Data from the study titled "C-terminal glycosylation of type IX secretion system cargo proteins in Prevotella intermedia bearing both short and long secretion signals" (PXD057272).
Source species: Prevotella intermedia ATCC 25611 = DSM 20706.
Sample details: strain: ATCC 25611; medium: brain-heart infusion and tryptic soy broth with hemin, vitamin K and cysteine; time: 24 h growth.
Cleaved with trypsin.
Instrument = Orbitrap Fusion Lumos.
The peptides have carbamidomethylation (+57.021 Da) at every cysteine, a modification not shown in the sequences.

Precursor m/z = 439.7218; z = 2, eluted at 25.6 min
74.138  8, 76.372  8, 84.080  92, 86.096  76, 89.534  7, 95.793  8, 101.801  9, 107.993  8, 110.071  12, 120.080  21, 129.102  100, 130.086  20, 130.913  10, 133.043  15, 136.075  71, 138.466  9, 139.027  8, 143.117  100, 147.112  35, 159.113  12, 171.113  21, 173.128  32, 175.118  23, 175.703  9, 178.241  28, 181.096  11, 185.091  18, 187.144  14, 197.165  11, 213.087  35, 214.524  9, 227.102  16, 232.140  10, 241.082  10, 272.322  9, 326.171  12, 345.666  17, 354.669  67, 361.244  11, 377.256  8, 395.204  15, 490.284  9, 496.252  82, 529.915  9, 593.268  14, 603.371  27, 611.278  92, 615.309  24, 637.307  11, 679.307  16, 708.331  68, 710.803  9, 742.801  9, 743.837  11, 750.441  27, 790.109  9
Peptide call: GLPDTYGR (99%)
Modified residues: none | Elemental formula: C38H59N11O13 | Calculated mass: 877.4294 Da | Precursor mass error: -0.4 ppm | Bonds covered: 6 of 7 | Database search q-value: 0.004 | Order not fixed by the main ion series: G1-L2
Fragment annotation: 175.118 (y1) | 232.140 (y2) | 395.204 (y3) | 496.252 (y4) | 611.278 (y5) | 708.331 (y6) | 354.669 (y6^2+) | 171.113 (b2) | 593.268 (y5-H2O) | 345.666 (y6-H2O^2+) | 143.117 (a2) | 185.091 (internal-PD-CO) | 213.087 (internal-PD) | 326.171 (internal-LPD) | 86.096 (L/I immonium) | 136.075 (Y immonium)